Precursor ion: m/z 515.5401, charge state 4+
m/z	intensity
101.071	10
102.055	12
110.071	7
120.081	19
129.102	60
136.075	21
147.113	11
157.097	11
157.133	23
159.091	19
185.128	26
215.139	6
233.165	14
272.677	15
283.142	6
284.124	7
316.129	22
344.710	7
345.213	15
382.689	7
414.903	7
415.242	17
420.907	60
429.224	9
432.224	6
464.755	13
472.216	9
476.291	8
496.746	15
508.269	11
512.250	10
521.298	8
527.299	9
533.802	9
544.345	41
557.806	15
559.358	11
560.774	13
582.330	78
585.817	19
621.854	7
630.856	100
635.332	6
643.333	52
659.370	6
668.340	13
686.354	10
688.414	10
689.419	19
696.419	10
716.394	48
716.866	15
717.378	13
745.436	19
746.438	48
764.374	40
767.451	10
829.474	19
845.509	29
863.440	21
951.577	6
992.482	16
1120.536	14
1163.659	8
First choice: GVWEITLPPDALAHGQKVK [confident, 99%]
Molecular formula: C95H151N25O26
Monoisotopic mass: 2058.1262 Da
Error: +2.5 ppm
Backbone bonds with an ion: 11 of 18
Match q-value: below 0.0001
Observed mass: 2058.131 Da
Residues whose order the peaks leave open: G1-V2, W3-E4, I5-T6, A11-L12, G15-V18
Peak assignments: 101.071 immonium Q; 102.055 immonium E; 110.071 immonium H; 129.102 a2+; 147.113 y1+; 157.097 b2+; 159.091 immonium W; 284.124 int(PDA); 420.907 y12+++; 472.216 b4+; 476.291 y9++; 533.802 y10++; 559.358 y5+; 582.330 y11++; 621.854 y12-H2O++; 630.856 y12++; 668.340 b6-H2O+; 686.354 b6+; 696.419 y6+; 767.451 y7+; 951.577 y9+; 1163.659 y11+

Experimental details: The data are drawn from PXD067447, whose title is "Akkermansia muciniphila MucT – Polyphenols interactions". Source species: Akkermansia muciniphila ATCC BAA-835. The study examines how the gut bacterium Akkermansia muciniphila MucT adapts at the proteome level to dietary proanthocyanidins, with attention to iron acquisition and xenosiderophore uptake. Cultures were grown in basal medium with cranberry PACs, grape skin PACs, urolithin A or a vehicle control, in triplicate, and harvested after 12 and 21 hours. Experimental condition: strain: MucT (ATCC BAA-835); material: cells; medium: basal medium; treatment: vehicle control; time: 12 h. Protease used: trypsin. Mass spectrometer: Orbitrap Exploris 480. Fragmentation method: HCD.